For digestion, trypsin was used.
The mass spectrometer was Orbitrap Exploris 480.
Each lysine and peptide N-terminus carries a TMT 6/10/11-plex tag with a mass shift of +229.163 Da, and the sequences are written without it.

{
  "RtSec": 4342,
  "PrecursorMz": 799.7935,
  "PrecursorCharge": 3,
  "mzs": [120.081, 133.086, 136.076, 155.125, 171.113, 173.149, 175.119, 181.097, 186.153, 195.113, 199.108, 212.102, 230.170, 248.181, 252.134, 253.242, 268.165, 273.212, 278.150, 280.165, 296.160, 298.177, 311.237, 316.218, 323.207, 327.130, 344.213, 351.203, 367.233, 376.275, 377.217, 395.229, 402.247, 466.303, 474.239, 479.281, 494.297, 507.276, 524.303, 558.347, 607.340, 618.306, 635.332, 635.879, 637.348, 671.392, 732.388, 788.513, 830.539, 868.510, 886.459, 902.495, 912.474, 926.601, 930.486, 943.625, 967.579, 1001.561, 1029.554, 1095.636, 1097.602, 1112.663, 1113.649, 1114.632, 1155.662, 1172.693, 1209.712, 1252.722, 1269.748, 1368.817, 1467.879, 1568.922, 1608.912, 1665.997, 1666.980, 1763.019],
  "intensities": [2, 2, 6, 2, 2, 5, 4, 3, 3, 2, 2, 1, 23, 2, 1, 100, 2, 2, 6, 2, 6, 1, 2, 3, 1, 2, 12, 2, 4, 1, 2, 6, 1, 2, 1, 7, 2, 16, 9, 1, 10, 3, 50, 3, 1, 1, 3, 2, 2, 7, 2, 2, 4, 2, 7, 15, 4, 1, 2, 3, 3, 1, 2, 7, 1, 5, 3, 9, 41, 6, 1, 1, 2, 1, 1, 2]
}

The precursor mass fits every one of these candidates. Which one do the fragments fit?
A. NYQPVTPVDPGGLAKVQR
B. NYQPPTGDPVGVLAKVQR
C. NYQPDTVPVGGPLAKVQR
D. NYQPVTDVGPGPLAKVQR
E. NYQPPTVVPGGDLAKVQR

Final answer: E, NYQPPTVVPGGDLAKVQR.

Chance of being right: 99%
Ion assignments: Y immonium (136.08) | int(PT-CO) (171.11) | y1 (175.12) | int(PT-H2O) (181.10) | int(PP) (195.11) | int(PT) (199.11) | int(PGG) (212.10) | whole tag (230.17) | int(PPT-H2O) (278.15) | int(PTV-H2O) (280.17) | int(PPT) (296.16) | int(PTV) (298.18) | a1 (316.22) | int(PGGD) (327.13) | b1 (344.21) | int(PPTV) (395.23) | y3 (402.25) | a2 (479.28) | int(PPTVV) (494.30) | b2 (507.28) | a3 (607.34) | b3-NH3 (618.31) | b3 (635.33) | b4 (732.39) | y5 (830.54) | a6 (902.50) | b6-H2O (912.47) | y6-NH3 (926.60) | b6 (930.49) | y6 (943.63) | a7 (1001.56) | b7 (1029.55) | y9-NH3 (1155.66) | y9 (1172.69) | y10-NH3 (1252.72) | y10 (1269.75) | y11 (1368.82) | y12 (1467.88) | y13 (1568.92) | y14 (1666.00)